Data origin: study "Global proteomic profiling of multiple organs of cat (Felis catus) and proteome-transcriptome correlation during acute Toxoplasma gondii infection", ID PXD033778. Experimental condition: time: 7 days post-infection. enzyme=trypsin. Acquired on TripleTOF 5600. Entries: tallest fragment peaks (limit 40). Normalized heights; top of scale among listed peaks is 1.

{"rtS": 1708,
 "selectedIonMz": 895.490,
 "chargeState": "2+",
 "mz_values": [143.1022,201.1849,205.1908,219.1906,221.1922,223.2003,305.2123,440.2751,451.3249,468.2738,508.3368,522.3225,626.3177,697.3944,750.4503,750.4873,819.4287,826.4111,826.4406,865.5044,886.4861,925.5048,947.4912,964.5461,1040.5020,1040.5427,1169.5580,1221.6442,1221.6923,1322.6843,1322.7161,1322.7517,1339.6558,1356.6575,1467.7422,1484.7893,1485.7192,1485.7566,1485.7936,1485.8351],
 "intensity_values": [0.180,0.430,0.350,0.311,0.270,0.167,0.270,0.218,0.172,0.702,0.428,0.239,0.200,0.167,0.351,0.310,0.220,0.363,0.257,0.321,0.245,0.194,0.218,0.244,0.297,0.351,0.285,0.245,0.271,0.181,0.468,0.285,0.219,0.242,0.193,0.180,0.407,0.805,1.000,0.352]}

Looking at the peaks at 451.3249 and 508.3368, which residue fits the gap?
Subtraction gives 57.0119, which matches the residue mass of glycine (G) (57.0215).

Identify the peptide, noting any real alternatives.
- (+304.21)-YTGAEVDELGK(+304.21) (0.99)

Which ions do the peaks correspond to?
468.2738 [b1], 1322.7161 [y10], 508.3368 [y2], 826.4111 [b5], 865.5044 [y5], 1040.5020 [b7], 1169.5580 [b8], 305.2123 [tag ion], 886.4861 [p-H2O 2+], 1221.6442 [y9], 964.5461 [y6], 1339.6558 [b10], 440.2751 [a1], 925.5048 [b6], 451.3249 [y1], 697.3944 [b4]

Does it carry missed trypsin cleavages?
Count: 0.

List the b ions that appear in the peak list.
b1, b4, b5, b6, b7, b8 and b10.

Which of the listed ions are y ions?
y1, y2, y5, y6, y9 and y10.

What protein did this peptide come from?
Phosphatidylethanolamine-binding protein 1 (PEBP1, A0ABI7Z938), residues 72 to 82.